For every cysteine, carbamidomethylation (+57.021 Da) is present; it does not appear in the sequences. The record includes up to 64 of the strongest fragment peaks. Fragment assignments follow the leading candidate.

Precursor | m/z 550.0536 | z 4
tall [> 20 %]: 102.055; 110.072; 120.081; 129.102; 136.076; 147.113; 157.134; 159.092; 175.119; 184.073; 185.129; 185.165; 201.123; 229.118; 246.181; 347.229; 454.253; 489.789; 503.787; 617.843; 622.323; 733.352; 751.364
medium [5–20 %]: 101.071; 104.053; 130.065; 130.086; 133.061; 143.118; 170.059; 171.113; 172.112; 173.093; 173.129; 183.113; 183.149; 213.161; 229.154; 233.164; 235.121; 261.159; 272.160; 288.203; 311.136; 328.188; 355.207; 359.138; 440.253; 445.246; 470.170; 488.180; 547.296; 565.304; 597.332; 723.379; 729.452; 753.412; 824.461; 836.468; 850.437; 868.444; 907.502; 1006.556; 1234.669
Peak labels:
mz,ion
147.113,y1
246.181,y2
347.229,y3
751.364,y7
850.437,y8
185.129,b2
565.304,b5
622.323,b6
836.468,b8
907.502,b9
454.253,b9++
1006.556,b10
503.787,b10++
1234.669,b12
617.843,b12++
129.102,y1-H2O
130.086,y1-NH3
229.154,y2-NH3
733.352,y7-H2O
723.379,y14-NH3++
547.296,b5-H2O
445.246,b9-H2O++
157.134,a2
272.160,a3
143.118,int. GI-CO
171.113,int. GI
173.093,int. TA
173.129,int. TV-CO
183.113,int. TV-H2O
185.165,int. VL-CO
201.123,int. TV
213.161,int. VL
229.118,int. LD
328.188,int. VLD
102.055,E immonium
104.053,M immonium
110.072,H immonium
Candidate: ALDKHGITAVLDLVEGSMTVK, 0.99
Modified residues: none
Error: +1.3 ppm
Organism: Neurospora crassa
Neutral mass: 2196.185 Da

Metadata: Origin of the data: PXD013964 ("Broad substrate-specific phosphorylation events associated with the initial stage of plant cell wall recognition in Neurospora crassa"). Organism: Neurospora crassa. The peptides come from proteins digested with trypsin. Data acquired on Q Exactive.